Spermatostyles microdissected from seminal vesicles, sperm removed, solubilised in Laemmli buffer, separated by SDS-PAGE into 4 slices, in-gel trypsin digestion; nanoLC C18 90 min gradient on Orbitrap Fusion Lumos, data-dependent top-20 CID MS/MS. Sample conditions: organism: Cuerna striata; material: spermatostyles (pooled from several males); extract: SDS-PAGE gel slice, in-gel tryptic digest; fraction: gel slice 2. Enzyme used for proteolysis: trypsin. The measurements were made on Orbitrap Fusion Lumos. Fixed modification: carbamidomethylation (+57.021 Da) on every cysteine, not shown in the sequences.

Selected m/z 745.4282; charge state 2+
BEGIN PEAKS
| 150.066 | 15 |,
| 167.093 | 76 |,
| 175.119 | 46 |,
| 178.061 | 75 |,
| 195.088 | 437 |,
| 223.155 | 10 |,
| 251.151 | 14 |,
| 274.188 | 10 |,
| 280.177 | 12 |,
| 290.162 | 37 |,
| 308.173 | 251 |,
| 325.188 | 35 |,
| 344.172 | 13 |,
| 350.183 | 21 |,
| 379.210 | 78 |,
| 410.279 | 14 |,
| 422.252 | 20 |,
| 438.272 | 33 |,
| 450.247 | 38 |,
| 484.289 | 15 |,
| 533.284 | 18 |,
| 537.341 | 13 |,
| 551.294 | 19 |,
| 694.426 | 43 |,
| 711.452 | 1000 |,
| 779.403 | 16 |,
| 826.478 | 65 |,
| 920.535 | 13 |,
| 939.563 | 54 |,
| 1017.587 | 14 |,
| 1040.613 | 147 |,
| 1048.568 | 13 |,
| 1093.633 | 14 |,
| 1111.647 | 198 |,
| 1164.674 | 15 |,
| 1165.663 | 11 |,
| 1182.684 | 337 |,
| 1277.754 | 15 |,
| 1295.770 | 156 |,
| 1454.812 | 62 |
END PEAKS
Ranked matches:
1. GHLAATLDPLNIVR: 99%
Theoretical neutral mass: 1488.8413 Da; Error: +0.4 ppm; Matched intensity: 93%; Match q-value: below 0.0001
Matched peaks: 175.12 is y1 | 274.19 is y2 | 711.45 is y6 | 826.48 is y7 | 939.56 is y8 | 1040.61 is y9 | 1111.65 is y10 | 1182.68 is y11 | 1295.77 is y12 | 195.09 is b2 | 308.17 is b3 | 379.21 is b4 | 450.25 is b5 | 551.29 is b6 | 779.40 is b8 | 484.29 is y4-NH3 | 694.43 is y6-NH3 | 1093.63 is y10-H2O | 1164.67 is y11-H2O | 1165.66 is y11-NH3 | 1277.75 is y12-H2O | 290.16 is b3-H2O | 533.28 is b6-H2O | 167.09 is a2 | 280.18 is a3 | 422.25 is a5 | 223.16 is int(HL-CO) | 251.15 is int(HL) | 325.19 is int(PLN) | 438.27 is int(PLNI) | 537.34 is int(PLNIV)